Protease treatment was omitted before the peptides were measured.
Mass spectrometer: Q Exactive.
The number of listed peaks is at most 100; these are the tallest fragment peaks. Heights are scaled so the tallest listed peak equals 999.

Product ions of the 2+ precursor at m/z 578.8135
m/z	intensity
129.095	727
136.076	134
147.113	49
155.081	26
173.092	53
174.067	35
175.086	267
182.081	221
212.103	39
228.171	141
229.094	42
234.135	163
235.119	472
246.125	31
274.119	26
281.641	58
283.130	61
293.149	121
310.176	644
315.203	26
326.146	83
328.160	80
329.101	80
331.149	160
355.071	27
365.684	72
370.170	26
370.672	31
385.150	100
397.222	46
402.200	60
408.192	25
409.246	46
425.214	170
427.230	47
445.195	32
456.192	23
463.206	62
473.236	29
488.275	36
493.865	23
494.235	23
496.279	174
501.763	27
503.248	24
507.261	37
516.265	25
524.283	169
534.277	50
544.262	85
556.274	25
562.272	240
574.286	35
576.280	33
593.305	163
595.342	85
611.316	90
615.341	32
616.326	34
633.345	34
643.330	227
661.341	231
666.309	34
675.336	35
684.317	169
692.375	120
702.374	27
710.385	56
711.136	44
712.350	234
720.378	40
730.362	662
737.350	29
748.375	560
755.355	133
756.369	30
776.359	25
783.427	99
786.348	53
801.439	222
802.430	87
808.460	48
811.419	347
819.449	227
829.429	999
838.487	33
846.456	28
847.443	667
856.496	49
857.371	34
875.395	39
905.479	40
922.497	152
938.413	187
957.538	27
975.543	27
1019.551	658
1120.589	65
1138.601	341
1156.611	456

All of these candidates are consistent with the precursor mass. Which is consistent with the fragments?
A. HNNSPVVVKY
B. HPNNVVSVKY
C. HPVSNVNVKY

Best fit: B

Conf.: secure
Peak assignments: 136.076 (Imm-Y), 182.081 (y1), 212.103 (PN internal), 228.171 (VK internal), 229.094 (NN internal), 235.119 (b2), 281.641 (b5²⁺), 293.149 (y2-NH3), 310.176 (y2), 315.203 (SVK internal), 326.146 (PNN internal), 328.160 (NNV internal), 331.149 (b3-H2O), 365.684 (b7-H2O²⁺), 409.246 (y3), 425.214 (PNNV internal), 427.230 (NNVV internal), 445.195 (b4-H2O), 463.206 (b4), 488.275 (b9²⁺), 496.279 (y4), 501.763 (y9-NH3²⁺), 524.283 (PNNVV internal), 534.277 (a5), 544.262 (b5-H2O), 562.272 (b5), 595.342 (y5), 611.316 (PNNVVS internal), 633.345 (a6), 643.330 (b6-H2O), 661.341 (b6), 720.378 (a7), 730.362 (b7-H2O), 748.375 (b7), 808.460 (y7), 819.449 (a8), 829.429 (b8-H2O), 847.443 (b8), 905.479 (y8-NH3), 922.497 (y8), 957.538 (b9-H2O), 975.543 (b9), 1019.551 (y9), 1156.611 (precursor)